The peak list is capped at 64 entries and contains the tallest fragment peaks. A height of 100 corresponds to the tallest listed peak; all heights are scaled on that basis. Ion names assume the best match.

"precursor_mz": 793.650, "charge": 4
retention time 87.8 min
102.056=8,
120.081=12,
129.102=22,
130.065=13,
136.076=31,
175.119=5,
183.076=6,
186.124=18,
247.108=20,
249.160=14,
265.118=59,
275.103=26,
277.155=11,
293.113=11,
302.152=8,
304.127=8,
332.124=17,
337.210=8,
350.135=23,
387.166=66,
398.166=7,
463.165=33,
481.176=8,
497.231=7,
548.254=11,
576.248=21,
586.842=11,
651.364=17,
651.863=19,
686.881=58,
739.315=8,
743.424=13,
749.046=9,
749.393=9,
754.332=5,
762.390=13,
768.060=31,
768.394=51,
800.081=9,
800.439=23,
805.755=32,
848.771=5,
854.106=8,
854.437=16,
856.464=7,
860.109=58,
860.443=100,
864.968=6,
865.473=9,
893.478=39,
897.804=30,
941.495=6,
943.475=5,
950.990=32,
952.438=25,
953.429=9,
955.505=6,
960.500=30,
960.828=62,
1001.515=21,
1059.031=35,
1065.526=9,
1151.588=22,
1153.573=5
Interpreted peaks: 860.44 = y24^3 13C | 960.83 = y27^3 13C | 265.12 = a2 | 860.11 = y24^3 | 686.88 = y13^2 | 768.39 = y22^3 13C | 893.48 = y17^2 | 1059.03 = y20^2 | 463.17 = b4-H2O | 950.99 = y18^2 | 805.76 = y23^3 | 136.08 = imm(Y) | 768.06 = y22^3 | 960.50 = y27^3 | 897.80 = y25^3 | 275.10 = b2-H2O | 350.14 = b3 | 800.44 = y15^2 | 1151.59 = y22^2 | 1001.52 = y19^2 | 576.25 = b5-H2O | 651.86 = y12^2 13C | 186.12 = internal GK | 651.36 = y12^2 | 332.12 = b3-H2O | 249.16 = internal IY-CO | 743.42 = y14^2 | 293.11 = b2 | 277.16 = internal IY | 586.84 = y11^2 | 749.05 = y21^3 | 865.47 = y16^2 13C | 102.06 = a1 | 337.21 = y6^2 | 739.32 = b6-H2O | 481.18 = b4 | 302.15 = internal GMI | 856.46 = y8-NH3 | 864.97 = y16^2 | 175.12 = y1
Peptide: EYGMIYLGKDTN[+0.9840]GENIAESLVAEGLATRR
P(correct): 0.99
Elemental formula: C136H219N37O48S | Backbone bonds with an ion: 19 of 28 | Source protein: Staphylococcal nuclease domain-containing protein 1 (SND1, Q7KZF4) | Protein's organism: Homo sapiens | Observed mass: 3170.571 Da | Order not shown by the fragments: E1-Y2, S19-E23, G24-R28

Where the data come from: Sample: Homo sapiens. Conditions of this sample: extract: whole proteome; method: triplex SILAC (light/medium/heavy), basic reversed-phase fractionation, Q Exactive; silac mix: light DMSO, medium lenalidomide 1 uM, heavy lenalidomide 10 uM; fraction: 11. Peptides were generated by digestion with trypsin. Acquired with HCD fragmentation.